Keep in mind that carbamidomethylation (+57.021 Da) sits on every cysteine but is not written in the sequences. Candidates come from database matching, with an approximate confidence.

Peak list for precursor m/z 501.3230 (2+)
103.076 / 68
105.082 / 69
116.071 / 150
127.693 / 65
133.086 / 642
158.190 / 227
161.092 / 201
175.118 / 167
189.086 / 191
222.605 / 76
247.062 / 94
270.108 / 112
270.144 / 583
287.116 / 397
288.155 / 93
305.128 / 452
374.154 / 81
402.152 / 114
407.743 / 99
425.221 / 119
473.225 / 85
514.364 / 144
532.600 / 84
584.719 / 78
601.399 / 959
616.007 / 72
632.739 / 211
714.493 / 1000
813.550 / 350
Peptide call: STVLSLLLR (very high, 99%)
Modifications: none; Molecular formula: C45H84N12O13; Calculated mass: 1000.6281 Da; Explained intensity: 53%; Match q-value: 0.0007; Species: Homo sapiens; Precursor neutral mass: 1000.631 Da; Stretches of unproven order: S1-T2
Fragment assignments: 175.118 y1, 514.364 y4, 601.399 y5, 714.493 y6, 813.550 y7, 189.086 b2, 288.155 b3, 270.144 b3-H2O, 161.092 a2

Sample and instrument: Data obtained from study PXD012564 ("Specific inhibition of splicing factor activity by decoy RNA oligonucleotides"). Sample: Homo sapiens. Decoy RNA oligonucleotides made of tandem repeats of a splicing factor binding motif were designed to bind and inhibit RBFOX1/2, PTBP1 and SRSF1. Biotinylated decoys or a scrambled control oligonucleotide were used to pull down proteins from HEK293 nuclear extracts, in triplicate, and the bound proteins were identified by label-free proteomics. The sample: strain: HEK293; material: nuclear extract; extract: biotinylated RNA oligonucleotide pull-down. Proteins were subjected to digestion with trypsin. Run on Q Exactive. Processing: isotope clusters collapsed and converted to charge 1; other peaks left as measured.